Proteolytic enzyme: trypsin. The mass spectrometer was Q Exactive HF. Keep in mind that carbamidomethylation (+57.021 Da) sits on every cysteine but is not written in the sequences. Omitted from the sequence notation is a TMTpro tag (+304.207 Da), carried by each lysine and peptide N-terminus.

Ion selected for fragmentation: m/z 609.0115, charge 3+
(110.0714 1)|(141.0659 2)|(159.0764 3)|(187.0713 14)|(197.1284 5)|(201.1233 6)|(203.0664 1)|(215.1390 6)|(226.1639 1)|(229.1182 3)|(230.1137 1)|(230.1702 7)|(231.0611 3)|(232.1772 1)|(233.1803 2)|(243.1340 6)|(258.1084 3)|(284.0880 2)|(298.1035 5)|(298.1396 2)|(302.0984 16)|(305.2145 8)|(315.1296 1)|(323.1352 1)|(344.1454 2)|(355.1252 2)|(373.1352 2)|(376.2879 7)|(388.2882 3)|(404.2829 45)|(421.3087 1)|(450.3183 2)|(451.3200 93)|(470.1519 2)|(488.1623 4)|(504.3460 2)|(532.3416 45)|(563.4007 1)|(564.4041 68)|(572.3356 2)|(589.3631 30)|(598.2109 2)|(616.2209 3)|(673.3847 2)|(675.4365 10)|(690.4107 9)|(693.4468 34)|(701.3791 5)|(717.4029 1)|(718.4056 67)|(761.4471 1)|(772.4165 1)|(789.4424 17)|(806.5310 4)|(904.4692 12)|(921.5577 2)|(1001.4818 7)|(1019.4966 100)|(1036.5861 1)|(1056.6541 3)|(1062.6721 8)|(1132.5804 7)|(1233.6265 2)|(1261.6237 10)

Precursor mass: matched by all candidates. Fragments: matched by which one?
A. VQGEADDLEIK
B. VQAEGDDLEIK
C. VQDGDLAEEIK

A, which is VQGEADDLEIK. Per candidate, the matched b and y ions number 16 for A, 14 for B and 8 for C.

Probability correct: 0.99
Ion assignments: int(GE-CO) at 159.0764, int(GE) at 187.0713, int(DL-CO) at 201.1233, int(DD-CO) at 203.0664, int(LE-CO) at 215.1390, y1²⁺ at 226.1639, int(DL) at 229.1182, int(DD) at 231.0611, int(LE) at 243.1340, int(GEA) at 258.1084, int(ADD) at 302.0984, cleaved tag at 305.2145, int(QGE) at 315.1296, int(DDL) at 344.1454, int(GEAD) at 373.1352, a1 at 376.2879, b1 at 404.2829, y1 at 451.3200, a2 at 504.3460, b2 at 532.3416, y2 at 564.4041, b3-NH3 at 572.3356, b3 at 589.3631, y3-H2O at 675.4365, a4 at 690.4107, y3 at 693.4468, b4-NH3 at 701.3791, b4 at 718.4056, a5 at 761.4471, b5-NH3 at 772.4165, b5 at 789.4424, y4 at 806.5310, b6 at 904.4692, y5 at 921.5577, b7-H2O at 1001.4818, b7 at 1019.4966, y6 at 1036.5861, b8 at 1132.5804, a9 at 1233.6265, b9 at 1261.6237